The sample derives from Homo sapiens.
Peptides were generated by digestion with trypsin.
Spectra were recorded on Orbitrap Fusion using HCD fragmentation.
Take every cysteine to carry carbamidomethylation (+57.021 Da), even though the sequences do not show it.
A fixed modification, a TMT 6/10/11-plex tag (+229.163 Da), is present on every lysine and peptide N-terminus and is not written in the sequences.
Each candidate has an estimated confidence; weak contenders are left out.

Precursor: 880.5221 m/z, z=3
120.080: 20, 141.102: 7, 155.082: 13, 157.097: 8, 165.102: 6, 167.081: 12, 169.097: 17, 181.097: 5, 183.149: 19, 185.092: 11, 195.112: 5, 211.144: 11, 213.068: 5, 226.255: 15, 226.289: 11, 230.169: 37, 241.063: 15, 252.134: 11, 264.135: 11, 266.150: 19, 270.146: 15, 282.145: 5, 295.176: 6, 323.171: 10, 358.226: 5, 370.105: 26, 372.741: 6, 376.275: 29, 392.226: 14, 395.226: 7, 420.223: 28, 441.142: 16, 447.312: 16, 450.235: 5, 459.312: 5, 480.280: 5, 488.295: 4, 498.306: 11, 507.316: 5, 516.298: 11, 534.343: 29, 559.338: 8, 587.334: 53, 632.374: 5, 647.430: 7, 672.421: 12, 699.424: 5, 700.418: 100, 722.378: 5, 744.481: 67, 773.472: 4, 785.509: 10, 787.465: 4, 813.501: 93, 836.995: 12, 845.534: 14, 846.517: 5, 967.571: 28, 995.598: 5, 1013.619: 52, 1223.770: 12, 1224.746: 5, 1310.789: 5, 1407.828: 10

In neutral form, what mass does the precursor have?
Result 2638.544 Da; calc: (m/z − 1.00728) × 3.

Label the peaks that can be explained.
int(PA-28) (141.102) | int(PG) (155.082) | int(PS-28) (157.097) | int(PS-18) (167.081) | int(PA) (169.097) | int(LP-28) (183.149) | int(PS) (185.092) | int(PP) (195.112) | int(LP) (211.144) | cleaved tag (230.169) | int(PGP) (252.134) | int(PSP-18) (264.135) | int(PPA) (266.150) | int(PAT) (270.146) | int(PSP) (282.145) | int(GPPA) (323.171) | b2 (358.226) | y5^2 (372.741) | y1 (376.275) | int(PSPL) (395.226) | int(PGPPA) (420.223) | y2 (447.312) | int(PPAPS) (450.235) | int(PLPAT) (480.280) | y8-18^2 (498.306) | y8^2 (507.316) | b4 (516.298) | y3 (534.343) | a5 (559.338) | b5 (587.334) | y4 (647.430) | a6 (672.421) | b6 (700.418) | y5 (744.481) | a7 (785.509) | b7 (813.501) | y15^2 (836.995) | y6 (845.534) | b9 (967.571) | y8-18 (995.598) | y8 (1013.619) | y11 (1310.789) | y12 (1407.828)

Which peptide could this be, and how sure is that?
AGGTALLPGPPAPSPLPATPLSAK [high]

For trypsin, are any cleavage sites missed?
No site was missed.

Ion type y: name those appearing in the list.
y1, y2, y3, y4, y5, y6, y8, y11, y12 and y15.

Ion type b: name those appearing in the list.
b2, b4, b5, b6, b7 and b9.